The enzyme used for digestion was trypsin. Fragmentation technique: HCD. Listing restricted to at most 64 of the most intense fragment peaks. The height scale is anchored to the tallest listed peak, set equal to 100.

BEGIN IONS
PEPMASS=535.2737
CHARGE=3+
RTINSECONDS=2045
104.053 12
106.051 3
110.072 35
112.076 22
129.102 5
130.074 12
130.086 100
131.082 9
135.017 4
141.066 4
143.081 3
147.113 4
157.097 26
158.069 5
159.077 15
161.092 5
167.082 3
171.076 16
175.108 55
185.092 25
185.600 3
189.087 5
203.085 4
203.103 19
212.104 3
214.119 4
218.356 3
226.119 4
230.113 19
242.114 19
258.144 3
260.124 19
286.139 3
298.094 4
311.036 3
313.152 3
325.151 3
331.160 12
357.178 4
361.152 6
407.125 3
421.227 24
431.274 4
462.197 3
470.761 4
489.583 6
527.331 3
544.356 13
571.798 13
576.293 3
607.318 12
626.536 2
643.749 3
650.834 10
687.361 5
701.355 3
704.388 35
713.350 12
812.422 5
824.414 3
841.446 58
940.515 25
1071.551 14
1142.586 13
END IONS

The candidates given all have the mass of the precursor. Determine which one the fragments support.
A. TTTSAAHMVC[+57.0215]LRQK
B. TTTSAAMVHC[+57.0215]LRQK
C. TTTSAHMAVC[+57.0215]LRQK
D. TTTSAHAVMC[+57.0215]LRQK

Answer: B
Looking at matched b and y ions, we get 11 for A, 15 for B, 10 for C and 10 for D.

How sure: very high, 99%
Peak annotations: 147.113 (y1+); 431.274 (y3+); 544.356 (y4+); 704.388 (y5+); 841.446 (y6+); 421.227 (y6++); 940.515 (y7+); 470.761 (y7++); 1071.551 (y8+); 1142.586 (y9+); 571.798 (y9++); 607.318 (y10++); 650.834 (y11++); 701.355 (y12++); 203.103 (b2+); 129.102 (y1-H2O+); 130.086 (y1-NH3+); 258.144 (y2-NH3+); 527.331 (y4-NH3+); 687.361 (y5-NH3+); 824.414 (y6-NH3+); 185.092 (b2-H2O+); 286.139 (b3-H2O+); 175.108 (a2+); 131.082 (int(SA-CO)); 141.066 (int(SA-H2O)); 143.081 (int(AA)); 159.077 (int(SA)); 161.092 (int(TS-CO)); 171.076 (int(TS-H2O)); 189.087 (int(TS)); 203.085 (int(AM)); 212.104 (int(SAA-H2O)); 230.113 (int(SAA)); 242.114 (int(TSA-H2O)); 260.124 (int(TSA)); 298.094 (int(HC[+57.0215])); 331.160 (int(TSAA)); 361.152 (int(SAAM)); 104.053 (Imm-M); 110.072 (Imm-H)